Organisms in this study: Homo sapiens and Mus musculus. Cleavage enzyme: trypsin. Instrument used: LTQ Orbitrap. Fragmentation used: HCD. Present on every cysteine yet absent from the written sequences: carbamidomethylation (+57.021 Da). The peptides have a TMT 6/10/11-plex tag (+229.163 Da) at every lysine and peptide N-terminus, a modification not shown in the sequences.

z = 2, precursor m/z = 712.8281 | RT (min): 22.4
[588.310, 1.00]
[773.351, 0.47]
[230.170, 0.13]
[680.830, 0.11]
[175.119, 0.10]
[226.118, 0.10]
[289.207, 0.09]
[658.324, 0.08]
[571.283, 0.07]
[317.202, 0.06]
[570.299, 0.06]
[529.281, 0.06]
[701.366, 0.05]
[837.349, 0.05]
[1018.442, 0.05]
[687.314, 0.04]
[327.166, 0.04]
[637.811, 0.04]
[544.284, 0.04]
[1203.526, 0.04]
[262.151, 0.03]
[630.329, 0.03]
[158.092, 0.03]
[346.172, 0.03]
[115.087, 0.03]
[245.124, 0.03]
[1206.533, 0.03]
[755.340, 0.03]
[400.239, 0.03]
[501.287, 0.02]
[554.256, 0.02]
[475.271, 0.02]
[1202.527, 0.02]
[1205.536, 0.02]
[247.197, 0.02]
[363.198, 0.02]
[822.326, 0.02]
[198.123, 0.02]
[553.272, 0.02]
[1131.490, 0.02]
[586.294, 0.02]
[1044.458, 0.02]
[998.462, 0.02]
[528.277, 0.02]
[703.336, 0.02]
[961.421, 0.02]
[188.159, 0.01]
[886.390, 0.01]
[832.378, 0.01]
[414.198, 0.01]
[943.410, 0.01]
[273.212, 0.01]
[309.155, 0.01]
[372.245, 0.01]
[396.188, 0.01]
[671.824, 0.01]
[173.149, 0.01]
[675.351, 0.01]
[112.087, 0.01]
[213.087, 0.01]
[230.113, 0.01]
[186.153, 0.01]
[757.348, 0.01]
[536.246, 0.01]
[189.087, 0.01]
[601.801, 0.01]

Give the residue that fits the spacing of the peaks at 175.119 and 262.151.
Difference 87.032, in line with serine (S) (residue mass 87.032).

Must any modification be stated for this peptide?
Affirmative: oxidation on M2.

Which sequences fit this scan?
SM[Oxidation]EEDPQTSR (0.99)

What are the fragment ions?
ion	m/z
immonium R-17	112.087
y1-17	158.092
y1	175.119
int(TS)	189.087
int(PQ-28)	198.123
int(DP)	213.087
int(PQ)	226.118
int(QT)	230.113
cleaved tag	230.170
y2-17	245.124
y2	262.151
a1	289.207
int(PQT-18)	309.155
b1	317.202
int(PQT)	327.166
y3-17	346.172
y3	363.198
b2-64	400.239
int(PQTS)	414.198
b3-64	529.281
y5-18	570.299
y5-17	571.283
y5	588.310
b4-64	658.324
precursor-64^2	680.830
y6	703.336
b5-64	773.351
y7	832.378
b5	837.349
y8-18	943.410
y8	961.421
b7-64	998.462
b7-18	1044.458

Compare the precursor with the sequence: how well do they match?
The mass error is -2.5 ppm, as the calculated m/z is 712.8299.

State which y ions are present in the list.
y1, y2, y3, y5, y6, y7 and y8.

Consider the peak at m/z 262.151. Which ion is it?
Peak at m/z 262.151, assigned y2: the last 2 residues (SR), charge 1+.

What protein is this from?
DNA-dependent protein kinase catalytic subunit (PRKDC, P78527, Homo sapiens), residues 237 to 246.